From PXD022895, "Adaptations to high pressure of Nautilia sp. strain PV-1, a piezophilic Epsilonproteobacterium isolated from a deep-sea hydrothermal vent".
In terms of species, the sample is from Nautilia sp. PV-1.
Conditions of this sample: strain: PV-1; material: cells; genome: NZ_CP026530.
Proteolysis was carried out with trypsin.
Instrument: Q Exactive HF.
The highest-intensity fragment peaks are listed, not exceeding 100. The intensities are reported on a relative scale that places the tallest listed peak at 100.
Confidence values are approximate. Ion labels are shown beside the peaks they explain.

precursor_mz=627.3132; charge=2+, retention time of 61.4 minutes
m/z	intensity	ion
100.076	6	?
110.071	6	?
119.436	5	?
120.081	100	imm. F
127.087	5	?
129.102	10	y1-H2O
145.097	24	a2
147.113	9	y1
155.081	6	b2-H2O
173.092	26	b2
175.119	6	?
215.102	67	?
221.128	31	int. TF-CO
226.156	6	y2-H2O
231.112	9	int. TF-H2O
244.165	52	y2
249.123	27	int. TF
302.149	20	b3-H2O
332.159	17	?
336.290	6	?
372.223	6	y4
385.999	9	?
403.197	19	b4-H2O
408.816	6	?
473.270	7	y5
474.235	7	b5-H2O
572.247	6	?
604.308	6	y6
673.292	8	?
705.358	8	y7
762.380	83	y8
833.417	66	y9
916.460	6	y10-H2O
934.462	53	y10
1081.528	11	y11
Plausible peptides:
1. ATFTAGTMTGAPK | 99%
Modifications: none; Monoisotopic mass: 1252.6122 Da; Error: -0.3 ppm; Cleavages seen: 10 of 12; Residues whose order the peaks leave open: A1-T2, G10-A11